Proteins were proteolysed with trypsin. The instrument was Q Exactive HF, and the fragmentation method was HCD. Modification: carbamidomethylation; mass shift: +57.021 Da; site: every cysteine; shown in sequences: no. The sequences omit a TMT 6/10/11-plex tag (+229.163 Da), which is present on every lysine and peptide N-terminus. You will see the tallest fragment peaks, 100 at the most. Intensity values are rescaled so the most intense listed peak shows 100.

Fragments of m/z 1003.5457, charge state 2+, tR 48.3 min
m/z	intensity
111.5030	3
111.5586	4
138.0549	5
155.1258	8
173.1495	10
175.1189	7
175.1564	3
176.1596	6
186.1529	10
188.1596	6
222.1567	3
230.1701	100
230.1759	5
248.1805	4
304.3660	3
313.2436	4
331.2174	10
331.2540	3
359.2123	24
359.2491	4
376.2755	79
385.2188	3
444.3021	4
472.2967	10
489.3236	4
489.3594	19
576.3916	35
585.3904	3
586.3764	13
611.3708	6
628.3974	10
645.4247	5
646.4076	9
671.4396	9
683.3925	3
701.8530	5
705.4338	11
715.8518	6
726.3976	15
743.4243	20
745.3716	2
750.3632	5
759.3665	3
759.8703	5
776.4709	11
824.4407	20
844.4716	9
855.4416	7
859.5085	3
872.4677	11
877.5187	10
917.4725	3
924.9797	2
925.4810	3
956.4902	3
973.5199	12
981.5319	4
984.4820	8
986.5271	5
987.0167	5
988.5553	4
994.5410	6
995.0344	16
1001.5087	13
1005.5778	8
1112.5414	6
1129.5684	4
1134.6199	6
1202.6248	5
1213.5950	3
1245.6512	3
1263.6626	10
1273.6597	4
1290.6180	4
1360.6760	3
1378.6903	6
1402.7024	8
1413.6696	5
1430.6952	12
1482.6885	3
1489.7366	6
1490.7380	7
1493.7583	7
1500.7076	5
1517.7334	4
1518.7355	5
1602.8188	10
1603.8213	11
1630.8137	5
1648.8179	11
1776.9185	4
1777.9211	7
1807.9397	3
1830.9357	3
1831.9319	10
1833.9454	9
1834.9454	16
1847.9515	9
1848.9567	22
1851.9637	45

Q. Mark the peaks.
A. y1 +K (376.2755), y2 +I (489.3594), y3 +S (576.3916), y4 +E (705.4338), y5 +A (776.4709), y6 +T (877.5187), y7 +Q (1005.5778), y8 +E (1134.6199), y9 +E (1263.6626), y10 +D (1378.6903), y12++ +LR (824.4407), b1 +E (359.2123), b2 +L (472.2967), b3 +R (628.3974), b4 +D (743.4243), b5 +E (872.4677), b6 +E (1001.5087), b7 +Q (1129.5684), b10 +TAE (1430.6952), b10++ (715.8518), b11 +S (1517.7334), b11++ (759.3665), b12 +I (1630.8137), y1-NH3 (359.2491), y6-H2O (859.5085), y7-NH3 (988.5553), y9-H2O (1245.6512), y10-H2O (1360.6760), b3-NH3 (611.3708), b4-NH3 (726.3976), b5-NH3 (855.4416), b6-NH3 (984.4820), b7-NH3 (1112.5414), b8-NH3 (1213.5950), b10-NH3 (1413.6696), b11-NH3 (1500.7076), b11-H2O++ (750.3632), a1 (331.2174), a2 (444.3021), a5 (844.4716), a6 (973.5199), a10 (1402.7024), a11 (1489.7366), a12 (1602.8188), prec-H2O++ (994.5410), prec-NH3++ (995.0344), internal-LRD (385.2188), tag ion (230.1701), b11++ isotope (759.8703), a11 isotope (1490.7380), b11 isotope (1518.7355), a12 isotope (1603.8213)

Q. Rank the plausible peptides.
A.
- ELRDEEQTAESIK	very strong, 99%

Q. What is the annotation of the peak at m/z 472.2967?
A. mz=472.2967; ion=b2; description=the first 2 residues (EL), charge 1+

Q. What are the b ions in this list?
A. b1, b2, b3, b4, b5, b6, b7, b10, b11 and b12.